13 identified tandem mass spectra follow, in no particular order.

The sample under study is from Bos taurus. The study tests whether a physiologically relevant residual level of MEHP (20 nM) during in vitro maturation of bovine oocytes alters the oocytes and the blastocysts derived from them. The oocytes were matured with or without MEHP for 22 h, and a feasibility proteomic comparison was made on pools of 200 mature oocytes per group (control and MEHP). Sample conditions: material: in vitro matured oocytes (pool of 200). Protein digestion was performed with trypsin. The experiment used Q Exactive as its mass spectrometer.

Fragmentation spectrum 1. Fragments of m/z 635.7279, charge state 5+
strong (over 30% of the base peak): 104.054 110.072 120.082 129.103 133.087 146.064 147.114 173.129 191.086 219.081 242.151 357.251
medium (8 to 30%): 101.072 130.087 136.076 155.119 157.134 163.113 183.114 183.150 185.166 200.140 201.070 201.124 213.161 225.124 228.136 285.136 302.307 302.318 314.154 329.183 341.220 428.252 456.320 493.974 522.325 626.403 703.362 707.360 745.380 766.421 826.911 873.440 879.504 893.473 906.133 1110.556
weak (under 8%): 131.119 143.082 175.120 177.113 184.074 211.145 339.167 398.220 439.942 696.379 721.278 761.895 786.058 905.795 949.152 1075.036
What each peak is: 147.114 y1 | 357.251 y3 | 456.320 y4 | 766.421 y6 | 879.504 y7 | 745.380 y13++ | 826.911 y14++ | 786.058 y21+++ | 905.795 y24+++ | 219.081 b2 | 761.895 b14++ | 129.103 y1-H2O | 130.087 y1-NH3 | 201.070 b2-H2O | 314.154 b3-H2O | 191.086 a2 | 173.129 internal-SI-CO | 183.114 internal-SI-H2O | 183.150 internal-PL-CO | 185.166 internal-VL-CO | 200.140 internal-QV-CO | 201.124 internal-SI | 211.145 internal-PL | 213.161 internal-VL | 228.136 internal-QV | 242.151 internal-IQ | 285.136 internal-FH | 329.183 internal-SIQ | 341.220 internal-IQV | 398.220 internal-LFH | 428.252 internal-SIQV | 101.072 immonium Q | 104.054 immonium M | 110.072 immonium H | 120.082 immonium F | 136.076 immonium Y | 906.133 y24+++ iso1
Assignment: MSIQVLFHATGVTHYSQGNSHLYM[+15.9949]VPLK
P(correct): 90%
Organism: Bos taurus
Precursor neutral mass: 3173.603 Da

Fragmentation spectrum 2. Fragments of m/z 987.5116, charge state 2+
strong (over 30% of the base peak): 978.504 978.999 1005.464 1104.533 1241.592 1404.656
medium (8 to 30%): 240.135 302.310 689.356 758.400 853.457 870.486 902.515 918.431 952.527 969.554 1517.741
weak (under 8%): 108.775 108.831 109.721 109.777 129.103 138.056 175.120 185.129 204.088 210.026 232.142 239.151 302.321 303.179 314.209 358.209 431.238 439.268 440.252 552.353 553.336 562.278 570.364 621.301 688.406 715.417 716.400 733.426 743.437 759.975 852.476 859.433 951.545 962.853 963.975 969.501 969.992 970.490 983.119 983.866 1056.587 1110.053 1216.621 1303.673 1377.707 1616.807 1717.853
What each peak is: 175.120 y1 | 232.142 y2 | 303.179 y3 | 431.238 y4 | 562.278 y5 | 758.400 y7 | 918.431 y8 | 1005.464 y9 | 1104.533 y10 | 1241.592 y11 | 621.301 y11++ | 1404.656 y12 | 1517.741 y13 | 1616.807 y14 | 1717.853 y15 | 859.433 y15++ | 358.209 b3 | 570.364 b5 | 733.426 b6 | 870.486 b7 | 969.554 b8 | 1056.587 b9 | 1216.621 b10 | 239.151 b2-H2O | 240.135 b2-NH3 | 439.268 b4-H2O | 440.252 b4-NH3 | 552.353 b5-H2O | 553.336 b5-NH3 | 715.417 b6-H2O | 716.400 b6-NH3 | 852.476 b7-H2O | 853.457 b7-NH3 | 951.545 b8-H2O | 952.527 b8-NH3 | 978.504 precursor-H2O++ | 978.999 precursor-NH3++ | 314.209 internal-TVL
Assignment: QKTVLYHVSC[+57.0215]PVMQAGR
P(correct): 99%
Organism: Bos taurus
Precursor neutral mass: 1973.009 Da

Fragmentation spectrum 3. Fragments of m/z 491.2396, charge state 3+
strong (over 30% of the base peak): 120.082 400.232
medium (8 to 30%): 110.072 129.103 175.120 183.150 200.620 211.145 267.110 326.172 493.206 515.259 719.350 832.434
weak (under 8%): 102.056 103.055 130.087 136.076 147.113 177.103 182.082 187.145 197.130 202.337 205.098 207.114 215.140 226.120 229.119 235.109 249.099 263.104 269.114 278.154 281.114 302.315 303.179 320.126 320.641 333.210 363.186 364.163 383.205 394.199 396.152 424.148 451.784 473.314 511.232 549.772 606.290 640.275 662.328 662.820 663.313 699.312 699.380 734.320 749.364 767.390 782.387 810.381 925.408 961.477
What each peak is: 175.120 y1 | 303.179 y2 | 400.232 y3 | 200.620 y3++ | 515.259 y4 | 662.328 y5 | 719.350 y6 | 832.434 y7 | 961.477 y8 | 549.772 y9++ | 662.820 y11++ | 511.232 b4 | 640.275 b5 | 320.641 b5++ | 810.381 b7 | 383.205 y3-NH3 | 782.387 a7 | 177.103 internal-GF-CO | 205.098 internal-GF | 226.120 internal-PQ | 235.109 internal-FD-CO | 249.099 internal-EH-H2O | 263.104 internal-FD | 267.110 internal-EH | 320.126 internal-GFD | 364.163 internal-PEH | 396.152 internal-EHE | 493.206 internal-PEHE | 606.290 internal-PEHEL | 663.313 internal-PEHELG | 102.056 immonium E | 110.072 immonium H | 120.082 immonium F
Assignment: FPEHELGFDPQR
P(correct): 99%
Organism: Bos taurus
Precursor neutral mass: 1470.697 Da

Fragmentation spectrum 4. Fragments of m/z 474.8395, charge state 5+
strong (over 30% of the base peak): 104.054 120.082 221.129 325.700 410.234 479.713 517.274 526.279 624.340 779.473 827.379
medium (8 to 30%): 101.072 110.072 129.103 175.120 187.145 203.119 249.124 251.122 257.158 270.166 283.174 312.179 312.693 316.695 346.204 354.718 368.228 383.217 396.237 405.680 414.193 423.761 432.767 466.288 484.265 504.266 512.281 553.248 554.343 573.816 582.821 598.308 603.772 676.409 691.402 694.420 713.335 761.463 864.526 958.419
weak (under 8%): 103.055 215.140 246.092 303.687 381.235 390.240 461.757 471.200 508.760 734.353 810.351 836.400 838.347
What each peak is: 175.120 y1 | 312.179 y2 | 383.217 y3 | 484.265 y4 | 598.308 y5 | 713.335 y6 | 827.379 y7 | 414.193 y7++ | 958.419 y8 | 479.713 y8++ | 553.248 y9++ | 603.772 y10++ | 554.343 b5 | 691.402 b6 | 346.204 b6++ | 410.234 b7++ | 526.279 b9++ | 582.821 b10++ | 810.351 y7-NH3 | 405.680 y7-NH3++ | 471.200 y8-NH3++ | 517.274 b9-H2O++ | 573.816 b10-H2O++ | 624.340 b11-H2O++ | 187.145 internal-TI-CO | 215.140 internal-TI | 221.129 internal-TF-CO | 246.092 internal-MN | 249.124 internal-TF | 101.072 immonium Q | 104.054 immonium M | 110.072 immonium H | 120.082 immonium F
Assignment: RVLGQHQMTITFMNDNTAHR
P(correct): 99%
Organism: Bos taurus
Precursor neutral mass: 2369.161 Da

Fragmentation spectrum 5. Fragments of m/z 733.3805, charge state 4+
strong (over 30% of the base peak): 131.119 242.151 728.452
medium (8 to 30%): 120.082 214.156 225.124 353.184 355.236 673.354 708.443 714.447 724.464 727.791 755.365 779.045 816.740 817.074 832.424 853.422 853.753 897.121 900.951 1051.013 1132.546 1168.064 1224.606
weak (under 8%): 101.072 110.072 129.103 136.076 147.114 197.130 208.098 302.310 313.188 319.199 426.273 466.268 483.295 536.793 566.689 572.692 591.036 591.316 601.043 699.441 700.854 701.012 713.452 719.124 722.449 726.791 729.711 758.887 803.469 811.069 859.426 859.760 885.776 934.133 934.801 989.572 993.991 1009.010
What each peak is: 147.114 y1 | 319.199 y3 | 673.354 y6 | 536.793 y9++ | 758.887 y13++ | 832.424 y14++ | 900.951 y15++ | 993.991 y16++ | 1051.013 y17++ | 701.012 y17+++ | 1132.546 y18++ | 755.365 y18+++ | 1168.064 y19++ | 779.045 y19+++ | 1224.606 y20++ | 816.740 y20+++ | 859.426 y21+++ | 897.121 y22+++ | 242.151 b2 | 355.236 b3 | 483.295 b4 | 129.103 y1-H2O | 225.124 b2-NH3 | 466.268 b4-NH3 | 214.156 a2 | 313.188 internal-QLA | 426.273 internal-LQLA | 101.072 immonium Q | 110.072 immonium H | 120.082 immonium F | 136.076 immonium Y | 817.074 y20+++ iso1 | 859.760 y21+++ iso1
Assignment: LQLQLAYNWHFELSDRKDPQETAK
P(correct): 99%
Organism: Bos taurus
Precursor neutral mass: 2929.493 Da

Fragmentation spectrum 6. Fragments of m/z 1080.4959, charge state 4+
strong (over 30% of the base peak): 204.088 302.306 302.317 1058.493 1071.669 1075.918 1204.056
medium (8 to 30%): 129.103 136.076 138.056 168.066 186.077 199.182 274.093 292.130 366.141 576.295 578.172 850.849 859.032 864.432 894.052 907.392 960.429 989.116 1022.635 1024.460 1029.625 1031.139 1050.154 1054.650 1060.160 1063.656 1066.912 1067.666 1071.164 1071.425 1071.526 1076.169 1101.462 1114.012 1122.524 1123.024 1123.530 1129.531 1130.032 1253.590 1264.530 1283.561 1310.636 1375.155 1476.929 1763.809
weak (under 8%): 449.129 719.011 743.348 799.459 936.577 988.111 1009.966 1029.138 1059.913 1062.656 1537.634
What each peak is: 576.295 y4 | 960.429 y15++ | 1009.966 y16++ | 1058.493 y17++ | 1122.524 y18++ | 1204.056 y19++ | 1253.590 y20++ | 864.432 b7 | 1024.460 b8 | 1123.530 b9 | 1283.561 b10 | 850.849 b13++ | 907.392 b14++ | 1114.012 y18-NH3++ | 449.129 internal-C[+57.0215]C[+57.0215]Q | 578.172 internal-C[+57.0215]C[+57.0215]QE | 136.076 immonium Y | 1123.024 y18++ iso1
Assignment: KLEQSFMC[+57.0215]VC[+57.0215]C[+57.0215]QELVYQPVTTDC[+57.0215]LHNVC[+57.0215]KDC[+57.0215]LQR
P(correct): 90%
Organism: Bos taurus
Precursor neutral mass: 4317.954 Da

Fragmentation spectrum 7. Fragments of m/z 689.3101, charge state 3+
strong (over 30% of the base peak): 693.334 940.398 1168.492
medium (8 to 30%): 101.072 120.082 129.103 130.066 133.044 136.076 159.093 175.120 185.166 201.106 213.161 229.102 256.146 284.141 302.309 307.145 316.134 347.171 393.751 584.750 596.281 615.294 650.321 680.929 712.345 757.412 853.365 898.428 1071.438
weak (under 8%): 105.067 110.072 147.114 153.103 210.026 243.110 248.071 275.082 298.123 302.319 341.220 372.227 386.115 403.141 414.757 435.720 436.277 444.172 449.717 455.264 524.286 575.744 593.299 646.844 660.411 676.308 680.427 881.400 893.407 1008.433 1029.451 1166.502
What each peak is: 175.120 y1 | 596.281 y5 | 693.334 y6 | 347.171 y6++ | 853.365 y7 | 940.398 y8 | 1071.438 y9 | 1168.492 y10 | 584.750 y10++ | 213.161 b2 | 341.220 b3 | 455.264 b4 | 615.294 b5 | 712.345 b6 | 898.428 b7 | 676.308 y6-NH3 | 575.744 y10-H2O++ | 881.400 b7-NH3 | 185.166 a2 | 201.106 internal-PM-CO | 229.102 internal-PM | 243.110 internal-QN | 248.071 internal-SC[+57.0215] | 256.146 internal-PW-CO | 275.082 internal-NC[+57.0215] | 284.141 internal-PW | 298.123 internal-PMS-H2O | 316.134 internal-PMS | 403.141 internal-QNC[+57.0215] | 444.172 internal-C[+57.0215]PW | 101.072 immonium Q | 133.044 immonium C(cam) | 136.076 immonium Y | 159.093 immonium W
Assignment: VLQNC[+57.0215]PWPMSC[+57.0215]PGNSYR
P(correct): 99%
Organism: Bos taurus
Precursor neutral mass: 2064.908 Da

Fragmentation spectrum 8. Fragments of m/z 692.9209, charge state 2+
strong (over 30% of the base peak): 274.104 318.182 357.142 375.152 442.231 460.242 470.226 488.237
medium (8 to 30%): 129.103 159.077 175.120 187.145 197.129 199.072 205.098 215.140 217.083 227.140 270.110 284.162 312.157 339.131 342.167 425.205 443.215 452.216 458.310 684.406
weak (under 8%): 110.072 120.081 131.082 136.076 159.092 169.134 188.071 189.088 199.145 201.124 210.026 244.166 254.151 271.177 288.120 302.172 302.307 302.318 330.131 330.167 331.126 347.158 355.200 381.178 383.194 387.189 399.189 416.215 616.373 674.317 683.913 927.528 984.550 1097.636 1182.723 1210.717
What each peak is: 175.120 y1 | 458.310 y4 | 927.528 b9 | 984.550 b10 | 1097.636 b11 | 1210.717 b12 | 271.177 y2-NH3 | 1182.723 a12 | 683.913 precursor-H2O++ | 684.406 precursor-NH3++
Assignment: RVGSLVVSEGIIR
P(correct): 90%
Organism: Bos taurus
Precursor neutral mass: 1383.827 Da

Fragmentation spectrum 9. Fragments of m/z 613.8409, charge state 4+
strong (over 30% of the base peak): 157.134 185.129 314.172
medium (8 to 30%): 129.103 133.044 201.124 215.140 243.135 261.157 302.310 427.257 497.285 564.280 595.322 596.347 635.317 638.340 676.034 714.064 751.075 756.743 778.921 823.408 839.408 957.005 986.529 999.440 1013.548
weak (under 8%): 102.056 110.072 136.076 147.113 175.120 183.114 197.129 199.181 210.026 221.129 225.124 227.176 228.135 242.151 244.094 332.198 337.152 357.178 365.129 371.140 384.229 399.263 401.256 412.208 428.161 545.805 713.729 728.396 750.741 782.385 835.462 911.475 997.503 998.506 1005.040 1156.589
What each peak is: 147.113 y1 | 261.157 y2 | 497.285 y4 | 823.408 y7 | 412.208 y7++ | 1156.589 y10 | 778.921 y14++ | 835.462 y15++ | 957.005 y18++ | 638.340 y18+++ | 1013.548 y19++ | 676.034 y19+++ | 713.729 y20+++ | 756.743 y21+++ | 185.129 b2 | 314.172 b3 | 427.257 b4 | 129.103 y1-H2O | 1005.040 y19-NH3++ | 157.134 a2 | 399.263 a4 | 197.129 internal-PV | 199.181 internal-IL-CO | 215.140 internal-IE-CO | 225.124 internal-IE-H2O | 227.176 internal-IL | 228.135 internal-LGG | 243.135 internal-IE | 244.094 internal-GGE | 357.178 internal-LGGE | 102.056 immonium E | 110.072 immonium H | 714.064 y20+++ iso1
Assignment: AIEILGGELGSKKPVHPNDHVNK
P(correct): 99%
Organism: Bos taurus
Precursor neutral mass: 2451.334 Da

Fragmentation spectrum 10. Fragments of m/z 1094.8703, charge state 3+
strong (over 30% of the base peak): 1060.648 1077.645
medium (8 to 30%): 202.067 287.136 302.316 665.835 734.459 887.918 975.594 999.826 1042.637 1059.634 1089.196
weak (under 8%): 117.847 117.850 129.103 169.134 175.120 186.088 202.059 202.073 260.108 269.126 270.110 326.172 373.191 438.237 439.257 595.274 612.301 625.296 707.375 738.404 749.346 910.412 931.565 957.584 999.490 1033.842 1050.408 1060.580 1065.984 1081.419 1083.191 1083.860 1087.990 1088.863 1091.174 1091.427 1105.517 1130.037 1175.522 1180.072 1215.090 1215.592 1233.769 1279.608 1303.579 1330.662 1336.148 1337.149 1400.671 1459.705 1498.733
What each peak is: 175.120 y1 | 749.346 y7 | 1105.517 y10 | 1330.662 y12 | 665.835 y12++ | 1459.705 y13 | 910.412 y17++ | 1065.984 y20++ | 1130.037 y21++ | 1215.090 y23++ | 1279.608 y24++ | 1336.148 y25++ | 1400.671 y26++ | 1498.733 y28++ | 999.490 y28+++ | 186.088 b2 | 287.136 b3 | 612.301 b6 | 1215.592 y11-H2O | 269.126 b3-H2O | 270.110 b3-NH3 | 595.274 b6-NH3 | 707.375 b7-H2O | 1088.863 precursor-H2O+++ | 1089.196 precursor-NH3+++ | 326.172 internal-PVE | 439.257 internal-PVEI | 999.826 y28+++ iso1
Assignment: QGTPVEIEAVKPVDMGGDEPKEQVAASESER
P(correct): 90%
Organism: Bos taurus
Precursor neutral mass: 3281.589 Da

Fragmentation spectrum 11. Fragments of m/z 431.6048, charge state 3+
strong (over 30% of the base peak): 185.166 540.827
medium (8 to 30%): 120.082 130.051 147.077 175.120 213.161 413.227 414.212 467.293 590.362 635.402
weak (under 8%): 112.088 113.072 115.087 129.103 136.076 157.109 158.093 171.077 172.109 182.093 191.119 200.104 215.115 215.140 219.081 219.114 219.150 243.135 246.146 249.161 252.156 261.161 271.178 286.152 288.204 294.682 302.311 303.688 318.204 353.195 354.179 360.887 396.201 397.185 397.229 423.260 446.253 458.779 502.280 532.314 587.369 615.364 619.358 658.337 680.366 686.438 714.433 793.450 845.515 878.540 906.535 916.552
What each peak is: 175.120 y1 | 288.204 y2 | 635.402 y5 | 318.204 y5++ | 467.293 y8++ | 540.827 y9++ | 360.887 y9+++ | 590.362 y10++ | 213.161 b2 | 157.109 y1-H2O | 158.093 y1-NH3 | 271.178 y2-NH3 | 261.161 y4-NH3++ | 845.515 y7-NH3 | 423.260 y7-NH3++ | 916.552 y8-NH3 | 458.779 y8-NH3++ | 532.314 y9-NH3++ | 185.166 a2 | 191.119 internal-FA-CO | 219.114 internal-FA | 446.253 internal-FAAR | 112.088 immonium R-NH3 | 120.082 immonium F
Assignment: LVFAARPHLLR
P(correct): 99%
Organism: Bos taurus
Precursor neutral mass: 1291.793 Da

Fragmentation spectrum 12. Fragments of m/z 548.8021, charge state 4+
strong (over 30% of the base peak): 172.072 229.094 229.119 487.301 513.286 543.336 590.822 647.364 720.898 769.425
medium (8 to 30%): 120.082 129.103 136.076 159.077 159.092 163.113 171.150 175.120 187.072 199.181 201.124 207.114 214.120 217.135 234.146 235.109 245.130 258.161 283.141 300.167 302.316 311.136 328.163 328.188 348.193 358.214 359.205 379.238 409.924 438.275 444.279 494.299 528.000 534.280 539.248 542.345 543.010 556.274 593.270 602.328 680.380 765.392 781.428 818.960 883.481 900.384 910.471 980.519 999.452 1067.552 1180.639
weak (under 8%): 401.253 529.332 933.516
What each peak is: 175.120 y1 | 359.205 y3 | 487.301 y4 | 602.328 y5 | 765.392 y6 | 980.519 y8 | 1067.552 y9 | 534.280 y9++ | 1180.639 y10 | 590.822 y10++ | 647.364 y11++ | 720.898 y12++ | 769.425 y13++ | 513.286 y13+++ | 818.960 y14++ | 883.481 y15++ | 172.072 b2 | 229.094 b3 | 328.163 b4 | 556.274 b6 | 311.136 b4-NH3 | 539.248 b6-NH3 | 300.167 a4 | 201.124 internal-LS | 214.120 internal-GGV | 217.135 internal-PF-CO | 229.119 internal-VE | 245.130 internal-PF | 328.188 internal-VVE | 358.214 internal-PFL | 120.082 immonium F | 136.076 immonium Y
Assignment: NGGVVEVPFLLSSKYDKPSR
P(correct): 99%
Organism: Bos taurus
Precursor neutral mass: 2191.179 Da

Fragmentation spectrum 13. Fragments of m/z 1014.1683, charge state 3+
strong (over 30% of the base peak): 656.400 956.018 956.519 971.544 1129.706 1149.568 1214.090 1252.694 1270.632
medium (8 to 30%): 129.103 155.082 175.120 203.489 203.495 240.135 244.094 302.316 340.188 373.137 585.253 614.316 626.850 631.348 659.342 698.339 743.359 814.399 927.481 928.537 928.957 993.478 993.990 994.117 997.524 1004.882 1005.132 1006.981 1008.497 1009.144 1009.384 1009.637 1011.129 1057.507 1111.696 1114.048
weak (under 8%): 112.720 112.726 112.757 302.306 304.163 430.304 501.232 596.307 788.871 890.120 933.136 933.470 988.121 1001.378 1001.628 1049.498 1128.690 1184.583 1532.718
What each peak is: 175.120 y1 | 304.163 y2 | 928.957 y17++ | 993.478 y18++ | 1057.507 y19++ | 1114.048 y20++ | 1149.568 y21++ | 1214.090 y22++ | 1270.632 y23++ | 933.136 y25+++ | 244.094 b3 | 373.137 b4 | 501.232 b5 | 614.316 b6 | 743.359 b7 | 814.399 b8 | 927.481 b9 | 1184.583 b11 | 596.307 b6-H2O | 1008.497 precursor-NH3+++ | 340.188 internal-EPL | 933.470 y25+++ iso1
Assignment: GGEEKLEAIQEPLAAEREEGEESLAAER
P(correct): 90%
Organism: Bos taurus
Precursor neutral mass: 3039.483 Da